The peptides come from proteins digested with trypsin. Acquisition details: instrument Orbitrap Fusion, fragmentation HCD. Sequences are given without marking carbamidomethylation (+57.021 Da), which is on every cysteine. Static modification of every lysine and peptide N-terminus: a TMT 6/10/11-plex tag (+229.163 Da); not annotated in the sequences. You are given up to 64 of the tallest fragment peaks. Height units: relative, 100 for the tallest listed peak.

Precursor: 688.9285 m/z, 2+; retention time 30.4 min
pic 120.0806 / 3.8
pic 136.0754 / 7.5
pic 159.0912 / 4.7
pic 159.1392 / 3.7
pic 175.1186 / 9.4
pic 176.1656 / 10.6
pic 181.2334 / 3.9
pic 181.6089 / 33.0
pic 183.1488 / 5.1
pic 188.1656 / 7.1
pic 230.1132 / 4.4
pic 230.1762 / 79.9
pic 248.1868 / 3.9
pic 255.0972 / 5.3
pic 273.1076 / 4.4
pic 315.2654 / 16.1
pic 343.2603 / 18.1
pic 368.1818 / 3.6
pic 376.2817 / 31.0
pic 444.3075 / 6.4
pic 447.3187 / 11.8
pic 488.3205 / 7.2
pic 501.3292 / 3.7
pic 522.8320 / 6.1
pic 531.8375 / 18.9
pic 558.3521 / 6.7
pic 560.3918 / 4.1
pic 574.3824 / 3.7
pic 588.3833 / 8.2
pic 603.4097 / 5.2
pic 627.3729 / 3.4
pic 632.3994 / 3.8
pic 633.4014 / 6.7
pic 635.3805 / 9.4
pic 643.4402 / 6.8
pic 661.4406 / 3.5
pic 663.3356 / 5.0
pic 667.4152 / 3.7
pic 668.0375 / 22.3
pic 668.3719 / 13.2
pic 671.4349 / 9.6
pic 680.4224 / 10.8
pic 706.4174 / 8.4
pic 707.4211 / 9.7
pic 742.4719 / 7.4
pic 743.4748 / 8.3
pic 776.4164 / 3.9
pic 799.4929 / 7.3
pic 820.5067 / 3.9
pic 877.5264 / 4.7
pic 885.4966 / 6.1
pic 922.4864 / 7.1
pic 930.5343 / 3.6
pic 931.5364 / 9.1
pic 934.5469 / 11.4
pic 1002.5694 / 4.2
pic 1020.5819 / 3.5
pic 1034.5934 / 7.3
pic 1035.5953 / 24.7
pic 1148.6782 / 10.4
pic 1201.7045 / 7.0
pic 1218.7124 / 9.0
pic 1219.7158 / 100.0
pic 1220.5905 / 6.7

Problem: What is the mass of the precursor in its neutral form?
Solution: The expression (m/z − 1.00728) × 2 evaluates to 1375.842 Da.

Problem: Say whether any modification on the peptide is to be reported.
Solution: Modifications to report: none.

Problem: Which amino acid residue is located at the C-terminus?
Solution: Lysine, symbol K.

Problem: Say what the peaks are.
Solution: 376.2817 y1, 447.3187 y2, 635.3805 y4, 706.4174 y5, 1034.5934 y9, 343.2603 b1, 444.3075 b2, 501.3292 b3, 558.3521 b4, 671.4349 b5, 742.4719 b6, 799.4929 b7, 930.5343 b8, 315.2654 a1, 643.4402 a5, 680.4224 parent-NH3++

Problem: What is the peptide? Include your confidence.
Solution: {"LTGGLAGMAK": "confident"}

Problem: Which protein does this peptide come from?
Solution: Dihydrolipoyl dehydrogenase (lpdA, P0A9P2), residues 97 to 106.